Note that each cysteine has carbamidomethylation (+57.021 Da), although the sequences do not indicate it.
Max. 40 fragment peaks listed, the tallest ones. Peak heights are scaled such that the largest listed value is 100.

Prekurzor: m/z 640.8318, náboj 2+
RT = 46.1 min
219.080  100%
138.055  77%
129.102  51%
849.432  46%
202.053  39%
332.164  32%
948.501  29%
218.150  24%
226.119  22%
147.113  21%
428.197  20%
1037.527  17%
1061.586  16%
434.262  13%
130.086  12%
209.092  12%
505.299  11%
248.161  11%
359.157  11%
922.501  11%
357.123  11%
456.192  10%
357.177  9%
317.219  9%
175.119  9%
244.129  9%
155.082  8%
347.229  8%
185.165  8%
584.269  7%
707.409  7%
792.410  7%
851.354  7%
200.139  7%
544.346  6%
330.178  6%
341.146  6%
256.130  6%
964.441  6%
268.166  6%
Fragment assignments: 147.113 y1 +K; 218.150 y2 +A; 317.219 y3 +V; 544.346 y5 +NL; 707.409 y6 +Y; 922.501 y8 +SQ; 1037.527 y9 +D; 244.129 b2 +DK; 359.157 b3 +D; 851.354 b7; 964.441 b8 +L; 129.102 y1-H2O; 130.086 y1-NH3; 200.139 y2-H2O; 226.119 b2-H2O; 341.146 b3-H2O
Top hit: DKDSQYNLVAK (0.90)
Chemical formula: C55H89N15O20 | Intensity explained: 31% | Backbone bonds with an ion: 8 of 10 | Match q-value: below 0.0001 | Neutral mass: 1279.649 Da
Probably co-isolated: AM[Oxidation]IVGGTEASVTK [z=2] - 219.080 b2; 248.161 y2; 332.164 b3; 347.229 y3; 434.262 y4; 505.299 y5; 792.410 y8; 849.432 y9; 948.501 y10; 1061.586 y11

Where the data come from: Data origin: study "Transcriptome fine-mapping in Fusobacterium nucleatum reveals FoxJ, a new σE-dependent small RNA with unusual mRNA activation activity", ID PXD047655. organism=Fusobacterium nucleatum subsp. nucleatum ATCC 23726. Conditions of this sample: strain: ATCC 23726; material: cells; genome: NZ_CP028109.1. The digestion used trypsin. Note that the data were acquired on Orbitrap Fusion with HCD fragmentation.